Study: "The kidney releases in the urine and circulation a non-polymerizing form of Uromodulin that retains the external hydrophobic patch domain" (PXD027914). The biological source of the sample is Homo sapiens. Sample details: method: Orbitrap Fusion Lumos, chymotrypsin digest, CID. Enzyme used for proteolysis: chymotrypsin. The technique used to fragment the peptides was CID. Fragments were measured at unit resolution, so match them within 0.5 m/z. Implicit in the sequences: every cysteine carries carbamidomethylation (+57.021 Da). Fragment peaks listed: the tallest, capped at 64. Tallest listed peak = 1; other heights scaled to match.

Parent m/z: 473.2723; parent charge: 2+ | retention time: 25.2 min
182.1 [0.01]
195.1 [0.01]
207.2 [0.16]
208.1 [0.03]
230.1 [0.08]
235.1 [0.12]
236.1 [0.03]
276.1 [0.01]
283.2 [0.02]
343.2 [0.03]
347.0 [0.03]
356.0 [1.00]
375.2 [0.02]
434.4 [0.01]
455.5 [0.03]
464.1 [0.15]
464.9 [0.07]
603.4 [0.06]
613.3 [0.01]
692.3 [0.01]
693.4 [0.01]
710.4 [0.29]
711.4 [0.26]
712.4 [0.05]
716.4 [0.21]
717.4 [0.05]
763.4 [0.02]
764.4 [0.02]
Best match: TKLIDNNK (toss-up)
Peak identities:
182.1 [0.01] (unassigned)
195.1 [0.01] (unassigned)
207.2 [0.16] (unassigned)
208.1 [0.03] (unassigned)
230.1 [0.08] (b2)
235.1 [0.12] (unassigned)
236.1 [0.03] (unassigned)
276.1 [0.01] (unassigned)
283.2 [0.02] (unassigned)
343.2 [0.03] (b3)
347.0 [0.03] (unassigned)
356.0 [1.00] (unassigned)
375.2 [0.02] (y3)
434.4 [0.01] (unassigned)
455.5 [0.03] (unassigned)
464.1 [0.15] (prec-H2O++)
464.9 [0.07] (unassigned)
603.4 [0.06] (y5)
613.3 [0.01] (unassigned)
692.3 [0.01] (unassigned)
693.4 [0.01] (unassigned)
710.4 [0.29] (unassigned)
711.4 [0.26] (unassigned)
712.4 [0.05] (unassigned)
716.4 [0.21] (y6)
717.4 [0.05] (y6 iso1)
763.4 [0.02] (unassigned)
764.4 [0.02] (unassigned)